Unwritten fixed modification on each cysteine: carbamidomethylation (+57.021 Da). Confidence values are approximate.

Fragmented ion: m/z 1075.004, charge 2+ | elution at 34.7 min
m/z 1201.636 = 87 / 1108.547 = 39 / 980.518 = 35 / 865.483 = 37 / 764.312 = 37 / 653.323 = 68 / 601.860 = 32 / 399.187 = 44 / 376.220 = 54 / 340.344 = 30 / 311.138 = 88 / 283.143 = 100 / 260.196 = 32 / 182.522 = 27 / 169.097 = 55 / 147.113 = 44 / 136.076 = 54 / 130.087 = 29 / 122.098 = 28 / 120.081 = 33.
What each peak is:
y1 +K	147.113
y3 +TQ	376.220
y5 +NY	653.323
y7 +LV	865.483
y8 +D	980.518
y9 +Q	1108.547
b2 +YF	311.138
y1-NH3	130.087
a2	283.143
Imm-F	120.081
Imm-Y	136.076
Suggested sequence: YFASGEESAVQDLVNYTQK (highly likely, 90%)
Mods: none
Molecular formula: C95H141N23O34
Calculated monoisotopic mass: 2148.0011 Da
Matched intensity: 61%
Backbone bonds with an ion: 7 of 18
Protein: Uncharacterized protein (H312_00599, A0A059F4R1)
Residues: 72-90
Organism: Anncaliia algerae
Observed mass: 2147.993 Da

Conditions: The origin of the sample is Anncaliia algerae. Sample conditions: material: purified polar tubes from germinated spores; extract: total extract: 2.5% SDS with 100 mM DTT. The proteins were cleaved with trypsin. The peptide ions were fragmented by HCD; the mass spectrometer was Q Exactive HF.